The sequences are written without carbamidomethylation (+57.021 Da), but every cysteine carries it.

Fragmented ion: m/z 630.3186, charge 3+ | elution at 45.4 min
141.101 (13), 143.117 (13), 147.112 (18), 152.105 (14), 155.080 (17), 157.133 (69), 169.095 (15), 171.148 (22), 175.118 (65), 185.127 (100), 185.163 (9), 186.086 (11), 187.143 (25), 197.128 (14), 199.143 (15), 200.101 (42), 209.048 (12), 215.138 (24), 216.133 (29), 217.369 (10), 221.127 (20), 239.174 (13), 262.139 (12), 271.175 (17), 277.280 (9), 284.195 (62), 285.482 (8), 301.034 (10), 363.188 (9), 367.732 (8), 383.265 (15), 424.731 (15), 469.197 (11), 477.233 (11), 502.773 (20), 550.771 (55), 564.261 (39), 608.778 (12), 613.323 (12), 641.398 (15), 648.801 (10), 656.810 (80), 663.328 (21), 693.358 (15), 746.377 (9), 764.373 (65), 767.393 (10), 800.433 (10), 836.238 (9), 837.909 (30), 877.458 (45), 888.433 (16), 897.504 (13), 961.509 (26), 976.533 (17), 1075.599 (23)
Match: LTFSKPDHDRFPCLR 99%
Modified residues: only the fixed ones | Precursor mass error: -3.9 ppm | Intensity explained: 31% | Bonds covered: 7 of 14 | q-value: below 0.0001 | Source protein: 1-deoxy-D-xylulose 5-phosphate reductoisomerase (dxr, A0A0K2GA35) | Protein's organism: Nitrospira moscoviensis | Measured neutral mass: 1887.934 Da | Order not shown by the fragments: S4-K5, P6-D7, H8-D9, R10-L14
Fragment annotation:
141.101 13 unknown
143.117 13 unknown
147.112 18 unknown
152.105 14 unknown
155.080 17 unknown
157.133 69 unknown
169.095 15 unknown
171.148 22 unknown
175.118 65 y1
185.127 100 unknown
185.163 9 unknown
186.086 11 unknown
187.143 25 a2
197.128 14 b2-18
199.143 15 unknown
200.101 42 unknown
209.048 12 unknown
215.138 24 b2
216.133 29 unknown
217.369 10 unknown
221.127 20 unknown
239.174 13 unknown
262.139 12 unknown
271.175 17 y2-17
277.280 9 unknown
284.195 62 unknown
285.482 8 unknown
301.034 10 unknown
363.188 9 unknown
367.732 8 unknown
383.265 15 unknown
424.731 15 y6^2
469.197 11 unknown
477.233 11 unknown
502.773 20 unknown
550.771 55 y8^2
564.261 39 unknown
608.778 12 unknown
613.323 12 unknown
641.398 15 unknown
648.801 10 unknown
656.810 80 y10^2
663.328 21 unknown
693.358 15 unknown
746.377 9 unknown
764.373 65 y12^2
767.393 10 unknown
800.433 10 unknown
836.238 9 unknown
837.909 30 y13^2
877.458 45 unknown
888.433 16 y14^2
897.504 13 unknown
961.509 26 unknown
976.533 17 unknown
1075.599 23 unknown

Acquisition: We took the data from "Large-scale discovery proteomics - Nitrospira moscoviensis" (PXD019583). Sample species: Nitrospira moscoviensis. Recorded for this sample: run type: fraction series; strain: M-1; genome: NZ_CP011801.1; material: cells; medium: NOB mineral salts medium with nitrite; setting: membrane bioreactor, steady state; extract: soluble protein fraction, high pH reversed-phase fractionated; fraction: high pH fraction 6. The digest was prepared with trypsin. The instrument in this experiment was Q Exactive.